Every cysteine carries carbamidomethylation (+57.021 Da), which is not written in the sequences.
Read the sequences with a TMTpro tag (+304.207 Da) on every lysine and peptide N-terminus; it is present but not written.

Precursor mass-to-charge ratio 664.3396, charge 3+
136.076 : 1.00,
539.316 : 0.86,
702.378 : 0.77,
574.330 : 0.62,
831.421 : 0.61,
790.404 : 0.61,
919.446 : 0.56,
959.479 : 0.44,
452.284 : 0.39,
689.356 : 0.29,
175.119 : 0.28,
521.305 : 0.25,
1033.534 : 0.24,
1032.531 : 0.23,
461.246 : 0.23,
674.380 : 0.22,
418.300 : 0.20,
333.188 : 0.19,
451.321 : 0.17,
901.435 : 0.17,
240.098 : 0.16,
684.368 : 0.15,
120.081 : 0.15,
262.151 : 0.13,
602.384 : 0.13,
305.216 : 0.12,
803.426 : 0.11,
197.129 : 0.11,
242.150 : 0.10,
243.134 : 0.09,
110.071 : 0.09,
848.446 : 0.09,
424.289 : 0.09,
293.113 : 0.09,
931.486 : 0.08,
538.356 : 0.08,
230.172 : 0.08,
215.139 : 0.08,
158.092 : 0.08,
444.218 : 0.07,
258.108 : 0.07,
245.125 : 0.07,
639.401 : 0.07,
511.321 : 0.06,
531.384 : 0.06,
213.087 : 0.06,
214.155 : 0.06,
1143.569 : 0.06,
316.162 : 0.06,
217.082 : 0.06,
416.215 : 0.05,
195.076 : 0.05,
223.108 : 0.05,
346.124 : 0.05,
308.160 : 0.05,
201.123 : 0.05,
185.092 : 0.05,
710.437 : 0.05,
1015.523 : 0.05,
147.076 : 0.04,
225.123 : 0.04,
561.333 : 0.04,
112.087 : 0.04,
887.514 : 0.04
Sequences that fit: {"FSYEQLETDLQASR": "99%"}
Chemical formula: C81[13C]7H136N20[15N]2O30; Calculated monoisotopic mass: 1989.9968 Da; Cleavages seen: 13 of 13; Source protein: Golgin subfamily B member 1 (GOLGB1, Q14789); Residues: 2354-2367; Precursor neutral mass: 1989.997 Da
Peaks accounted for:
136.076 : 1.00 immonium Y,
539.316 : 0.86 b2,
702.378 : 0.77 b3,
574.330 : 0.62 y5,
831.421 : 0.61 b4,
790.404 : 0.61 y7,
919.446 : 0.56 y8,
959.479 : 0.44 b5,
452.284 : 0.39 b1,
689.356 : 0.29 y6,
175.119 : 0.28 y1,
521.305 : 0.25 b2-H2O,
1033.534 : 0.24 y9 M+1,
1032.531 : 0.23 y9,
461.246 : 0.23 y4,
674.380 : 0.22 a3,
418.300 : 0.20 unknown,
333.188 : 0.19 y3,
451.321 : 0.17 unknown,
901.435 : 0.17 y8-H2O,
240.098 : 0.16 int EQ-H2O,
684.368 : 0.15 b3-H2O,
120.081 : 0.15 immonium F,
262.151 : 0.13 y2,
602.384 : 0.13 unknown,
305.216 : 0.12 whole tag,
803.426 : 0.11 a4,
197.129 : 0.11 unknown,
242.150 : 0.10 int QL,
243.134 : 0.09 int LE,
110.071 : 0.09 unknown,
848.446 : 0.09 unknown,
424.289 : 0.09 a1,
293.113 : 0.09 int YE,
931.486 : 0.08 a5,
538.356 : 0.08 unknown,
230.172 : 0.08 unknown,
215.139 : 0.08 int LE-CO,
158.092 : 0.08 y1-NH3,
444.218 : 0.07 y4-NH3,
258.108 : 0.07 int EQ,
245.125 : 0.07 y2-NH3,
639.401 : 0.07 unknown,
511.321 : 0.06 a2,
531.384 : 0.06 unknown,
213.087 : 0.06 unknown,
214.155 : 0.06 int QL-CO,
1143.569 : 0.06 y10-NH3,
316.162 : 0.06 y3-NH3,
217.082 : 0.06 int TD,
416.215 : 0.05 unknown,
195.076 : 0.05 unknown,
223.108 : 0.05 unknown,
346.124 : 0.05 int ETD,
308.160 : 0.05 unknown,
201.123 : 0.05 unknown,
185.092 : 0.05 unknown,
710.437 : 0.05 unknown,
1015.523 : 0.05 unknown,
147.076 : 0.04 unknown,
225.123 : 0.04 int LE-H2O,
561.333 : 0.04 unknown,
112.087 : 0.04 immonium R-NH3,
887.514 : 0.04 unknown

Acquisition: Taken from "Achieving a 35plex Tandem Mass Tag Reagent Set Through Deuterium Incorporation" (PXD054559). Origin (species): Homo sapiens. Experimental condition: material: cells. Proteins were digested with trypsin. Acquired with HCD fragmentation.